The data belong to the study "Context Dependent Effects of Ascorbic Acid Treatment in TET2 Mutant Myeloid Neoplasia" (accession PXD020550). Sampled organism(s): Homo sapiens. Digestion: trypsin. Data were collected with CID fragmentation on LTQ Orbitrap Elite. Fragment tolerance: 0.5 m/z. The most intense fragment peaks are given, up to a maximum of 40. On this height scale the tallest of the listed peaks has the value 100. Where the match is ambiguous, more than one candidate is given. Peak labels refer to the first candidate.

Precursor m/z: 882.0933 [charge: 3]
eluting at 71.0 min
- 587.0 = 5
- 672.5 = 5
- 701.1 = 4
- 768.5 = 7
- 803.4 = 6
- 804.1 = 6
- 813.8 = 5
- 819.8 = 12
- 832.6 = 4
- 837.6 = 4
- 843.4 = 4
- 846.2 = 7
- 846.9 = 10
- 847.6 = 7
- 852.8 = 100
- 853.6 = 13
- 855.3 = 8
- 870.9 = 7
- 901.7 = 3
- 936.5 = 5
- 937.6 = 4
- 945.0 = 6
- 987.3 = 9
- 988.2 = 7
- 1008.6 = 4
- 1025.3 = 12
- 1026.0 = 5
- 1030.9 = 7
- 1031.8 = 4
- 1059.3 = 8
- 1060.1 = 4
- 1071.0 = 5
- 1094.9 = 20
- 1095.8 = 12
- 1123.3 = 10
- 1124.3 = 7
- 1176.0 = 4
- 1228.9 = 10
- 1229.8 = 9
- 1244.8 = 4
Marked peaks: 936.5 (y10), 701.1 (y14(2+)), 1059.3 (b18(2+)), 1094.9 (b19(2+) +A), 1123.3 (b20(2+) +G), 1228.9 (b22(2+) +PN), 819.8 (b22(3+)), 852.8 (b23(3+) +V), 937.6 (y10 iso1)
Potential peptides:
* C(+57.02)VEQIIEKDEGPFYTHLGAGPNVA | 0.70
* anything else | 0.30
Measured neutral mass: 2643.258 Da